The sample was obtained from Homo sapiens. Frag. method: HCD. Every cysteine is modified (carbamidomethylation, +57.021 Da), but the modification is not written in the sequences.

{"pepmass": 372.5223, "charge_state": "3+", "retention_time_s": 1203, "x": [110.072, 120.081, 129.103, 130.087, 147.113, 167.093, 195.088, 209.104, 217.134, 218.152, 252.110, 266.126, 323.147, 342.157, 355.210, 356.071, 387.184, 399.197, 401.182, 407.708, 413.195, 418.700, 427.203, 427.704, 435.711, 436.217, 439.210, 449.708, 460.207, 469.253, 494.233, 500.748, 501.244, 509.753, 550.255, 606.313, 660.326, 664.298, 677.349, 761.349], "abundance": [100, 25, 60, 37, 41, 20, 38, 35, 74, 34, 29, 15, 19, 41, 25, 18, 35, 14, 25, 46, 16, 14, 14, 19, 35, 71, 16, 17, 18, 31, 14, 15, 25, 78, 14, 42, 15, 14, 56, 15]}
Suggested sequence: PFGHAHNHAK
Assignment confidence: very strong
Modified residues: none
Molecular formula: C50H70N18O12
Precursor mass error: +2.7 ppm
Share of listed intensity explained: 84%
Ions assigned:
ion	m/z
y1	147.113
y2	218.152
y3	355.210
y4	469.253
y5	606.313
y6	677.349
y7++	407.708
y8++	436.217
y9++	509.753
b4	439.210
b7	761.349
b8++	449.708
y1-H2O	129.103
y1-NH3	130.087
y6-NH3	660.326
y7-NH3++	399.197
y8-NH3++	427.704
y9-NH3++	501.244
a2	217.134
int(GH-CO)	167.093
int(GH)	195.088
int(HA)	209.104
int(HN)	252.110
int(GHA)	266.126
int(AHN)	323.147
int(FGH)	342.157
int(FGHA)	413.195
int(HAHN)	460.207
immonium H	110.072
immonium F	120.081